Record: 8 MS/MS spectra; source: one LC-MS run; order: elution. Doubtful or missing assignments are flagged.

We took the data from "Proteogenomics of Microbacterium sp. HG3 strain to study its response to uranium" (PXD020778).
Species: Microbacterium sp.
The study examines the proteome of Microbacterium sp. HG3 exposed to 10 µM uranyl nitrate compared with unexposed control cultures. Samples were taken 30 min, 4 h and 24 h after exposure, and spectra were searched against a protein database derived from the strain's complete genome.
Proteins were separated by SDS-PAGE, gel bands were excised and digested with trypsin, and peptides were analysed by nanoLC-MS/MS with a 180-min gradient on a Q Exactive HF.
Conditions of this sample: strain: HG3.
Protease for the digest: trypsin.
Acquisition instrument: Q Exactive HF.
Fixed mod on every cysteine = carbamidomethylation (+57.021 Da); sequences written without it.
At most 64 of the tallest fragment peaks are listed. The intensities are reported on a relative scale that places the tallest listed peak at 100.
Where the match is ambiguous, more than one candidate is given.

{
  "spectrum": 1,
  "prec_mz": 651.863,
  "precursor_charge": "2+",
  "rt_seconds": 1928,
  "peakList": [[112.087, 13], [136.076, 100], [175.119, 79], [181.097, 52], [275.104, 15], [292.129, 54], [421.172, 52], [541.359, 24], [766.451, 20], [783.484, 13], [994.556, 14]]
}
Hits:
- YQEVIEPLRR [0.99]
Calculated mass: 1301.7092 Da
Bonds covered: 5 of 9
Fragment matches: 175.119: y1; 541.359: y4; 783.484: y6; 292.129: b2; 421.172: b3; 766.451: y6-NH3; 275.104: b2-NH3; 112.087: immonium R-NH3; 136.076: immonium Y

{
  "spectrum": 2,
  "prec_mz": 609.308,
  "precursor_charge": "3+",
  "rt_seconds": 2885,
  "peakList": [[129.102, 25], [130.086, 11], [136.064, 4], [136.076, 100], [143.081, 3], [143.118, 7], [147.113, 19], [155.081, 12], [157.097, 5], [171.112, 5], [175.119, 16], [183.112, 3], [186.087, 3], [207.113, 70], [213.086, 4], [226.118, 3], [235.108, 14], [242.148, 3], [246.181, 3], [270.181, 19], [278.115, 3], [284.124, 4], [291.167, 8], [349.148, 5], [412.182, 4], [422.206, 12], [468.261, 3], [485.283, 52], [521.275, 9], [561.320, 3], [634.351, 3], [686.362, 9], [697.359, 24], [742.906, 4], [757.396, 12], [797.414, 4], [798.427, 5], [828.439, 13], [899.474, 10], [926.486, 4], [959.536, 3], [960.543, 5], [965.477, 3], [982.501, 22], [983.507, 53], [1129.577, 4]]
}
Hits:
- RWTIEAAATEPDPAAAR [0.90]
Calculated mass: 1824.9119 Da
Bonds covered: 7 of 16
Fragment matches: 175.119: y1; 485.283: y5; 697.359: y7; 686.362: b5; 757.396: b6; 828.439: b7; 899.474: b8; 1129.577: b10; 468.261: y5-NH3; 982.501: b9-H2O; 983.507: b9-NH3; 284.124: internal DPA

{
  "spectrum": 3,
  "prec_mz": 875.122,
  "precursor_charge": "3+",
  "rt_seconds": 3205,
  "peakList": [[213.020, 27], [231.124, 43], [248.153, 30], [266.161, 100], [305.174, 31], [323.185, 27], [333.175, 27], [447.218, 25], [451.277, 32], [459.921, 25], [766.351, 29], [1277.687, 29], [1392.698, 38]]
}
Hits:
- GKHKPTFANHIDSGDFVIIVNADK [0.90]
Calculated mass: 2622.3554 Da
Bonds covered: 6 of 23
Fragment matches: 333.175: y3; 447.218: y4; 1277.687: y12; 1392.698: y13; 323.185: b3; 451.277: b4; 305.174: b3-H2O; 266.161: internal KH

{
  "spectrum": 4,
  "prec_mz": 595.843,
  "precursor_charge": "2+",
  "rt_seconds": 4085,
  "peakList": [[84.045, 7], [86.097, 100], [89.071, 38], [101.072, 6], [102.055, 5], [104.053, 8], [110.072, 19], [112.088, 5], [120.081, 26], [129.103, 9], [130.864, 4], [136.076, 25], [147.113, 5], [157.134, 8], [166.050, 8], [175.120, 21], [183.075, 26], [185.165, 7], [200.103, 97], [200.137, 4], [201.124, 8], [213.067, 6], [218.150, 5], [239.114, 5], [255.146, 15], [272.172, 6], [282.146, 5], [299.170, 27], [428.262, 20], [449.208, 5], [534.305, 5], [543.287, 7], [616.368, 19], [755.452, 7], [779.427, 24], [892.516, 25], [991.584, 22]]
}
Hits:
- AQVLYGLDLAK [0.99]
Calculated mass: 1189.6707 Da
Bonds covered: 6 of 10
Fragment matches: 147.113: y1; 218.150: y2; 616.368: y6; 779.427: y7; 892.516: y8; 991.584: y9; 200.103: b2; 299.170: b3; 129.103: y1-H2O; 201.124: y2-NH3; 183.075: b2-NH3; 282.146: b3-NH3; 84.045: immonium Q-NH3; 86.097: immonium L/I; 101.072: immonium Q; 136.076: immonium Y

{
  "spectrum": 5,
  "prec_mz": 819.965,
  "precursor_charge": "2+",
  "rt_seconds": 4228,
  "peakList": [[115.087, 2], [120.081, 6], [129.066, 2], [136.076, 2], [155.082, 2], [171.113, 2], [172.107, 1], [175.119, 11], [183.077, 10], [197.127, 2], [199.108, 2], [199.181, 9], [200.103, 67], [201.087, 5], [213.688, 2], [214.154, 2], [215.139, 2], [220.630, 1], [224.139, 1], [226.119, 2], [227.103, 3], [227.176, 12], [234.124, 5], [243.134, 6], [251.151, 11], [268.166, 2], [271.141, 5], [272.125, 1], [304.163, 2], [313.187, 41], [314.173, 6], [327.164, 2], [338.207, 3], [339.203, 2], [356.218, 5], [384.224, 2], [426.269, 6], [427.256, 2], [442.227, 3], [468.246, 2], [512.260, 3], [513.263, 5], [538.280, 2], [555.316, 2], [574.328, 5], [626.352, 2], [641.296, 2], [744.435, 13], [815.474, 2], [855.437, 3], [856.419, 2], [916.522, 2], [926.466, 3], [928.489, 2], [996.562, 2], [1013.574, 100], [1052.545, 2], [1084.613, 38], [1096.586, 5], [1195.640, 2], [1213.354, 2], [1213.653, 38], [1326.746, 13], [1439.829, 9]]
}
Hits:
- AQLLEAPTAGLSAQLR [0.99]
Calculated mass: 1637.9101 Da
Bonds covered: 10 of 15
Fragment matches: 175.119: y1; 574.328: y5; 744.435: y7; 815.474: y8; 916.522: y9; 1013.574: y10; 1084.613: y11; 1213.653: y12; 1326.746: y13; 1439.829: y14; 200.103: b2; 313.187: b3; 426.269: b4; 555.316: b5; 626.352: b6; 1195.640: y12-H2O; 183.077: b2-NH3; 172.107: a2; 129.066: internal AG; 171.113: internal GL; 199.108: internal PT; 199.181: internal LL-CO; 201.087: internal EA; 215.139: internal LE-CO; 227.176: internal LL; 243.134: internal LE; 314.173: internal LEA; 327.164: internal PTAG; 338.207: internal LLE-H2O; 356.218: internal LLE; 427.256: internal LLEA

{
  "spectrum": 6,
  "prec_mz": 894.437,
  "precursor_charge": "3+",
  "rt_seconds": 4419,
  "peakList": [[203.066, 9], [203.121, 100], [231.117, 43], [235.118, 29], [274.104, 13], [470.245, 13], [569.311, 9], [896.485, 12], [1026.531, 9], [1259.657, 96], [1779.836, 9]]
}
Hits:
- VMSDASQALTDFGVPHEVEVVSAHR [0.60]
Fragment matches: 470.245: y4; 569.311: y5; 896.485: y8; 1259.657: y11; 231.117: b2; 203.121: a2; 203.066: internal SD; 235.118: internal PH; 274.104: internal SDA

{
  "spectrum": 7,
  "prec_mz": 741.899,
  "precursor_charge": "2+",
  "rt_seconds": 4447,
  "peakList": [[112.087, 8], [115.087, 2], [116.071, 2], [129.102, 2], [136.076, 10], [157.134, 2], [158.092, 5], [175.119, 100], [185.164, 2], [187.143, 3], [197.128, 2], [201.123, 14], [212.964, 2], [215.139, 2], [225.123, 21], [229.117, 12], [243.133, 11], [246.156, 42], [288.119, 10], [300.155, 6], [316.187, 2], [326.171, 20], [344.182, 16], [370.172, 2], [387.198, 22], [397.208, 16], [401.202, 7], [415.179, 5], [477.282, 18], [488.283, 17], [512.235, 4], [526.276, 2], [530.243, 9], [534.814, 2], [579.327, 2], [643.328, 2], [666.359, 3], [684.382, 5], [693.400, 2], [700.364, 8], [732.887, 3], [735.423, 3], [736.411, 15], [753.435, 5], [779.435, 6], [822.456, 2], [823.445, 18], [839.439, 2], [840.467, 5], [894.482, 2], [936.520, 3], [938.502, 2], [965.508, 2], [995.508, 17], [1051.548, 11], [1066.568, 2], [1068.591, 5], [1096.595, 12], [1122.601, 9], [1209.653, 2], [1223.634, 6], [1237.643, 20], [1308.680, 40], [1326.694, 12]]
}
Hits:
- DLADLVRPDLEAR [0.99]
Calculated mass: 1481.7838 Da
Bonds covered: 8 of 12
Fragment matches: 175.119: y1; 246.156: y2; 488.283: y4; 700.364: y6; 534.814: y9++; 684.382: y12++; 229.117: b2; 300.155: b3; 415.179: b4; 995.508: b9; 1237.643: b11; 1308.680: b12; 158.092: y1-NH3; 839.439: y7-NH3; 938.502: y8-NH3; 201.123: a2; 1209.653: a11; 732.887: precursor-H2O++; 215.139: internal LE-CO; 225.123: internal LE-H2O; 243.133: internal LE; 326.171: internal PDL; 112.087: immonium R-NH3

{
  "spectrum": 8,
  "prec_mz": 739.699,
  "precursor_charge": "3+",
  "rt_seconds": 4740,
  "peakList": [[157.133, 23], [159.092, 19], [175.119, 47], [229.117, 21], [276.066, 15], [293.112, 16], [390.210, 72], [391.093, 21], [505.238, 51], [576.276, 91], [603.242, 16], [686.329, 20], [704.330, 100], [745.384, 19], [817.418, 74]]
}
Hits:
- ALGENTIVIDCDVLQADGGTR [0.90]
Calculated mass: 2216.0743 Da
Bonds covered: 6 of 20
Fragment matches: 175.119: y1; 390.210: y4; 505.238: y5; 576.276: y6; 704.330: y7; 817.418: y8; 686.329: y7-H2O; 157.133: a2; 229.117: internal ID; 276.066: internal DC; 391.093: internal DCD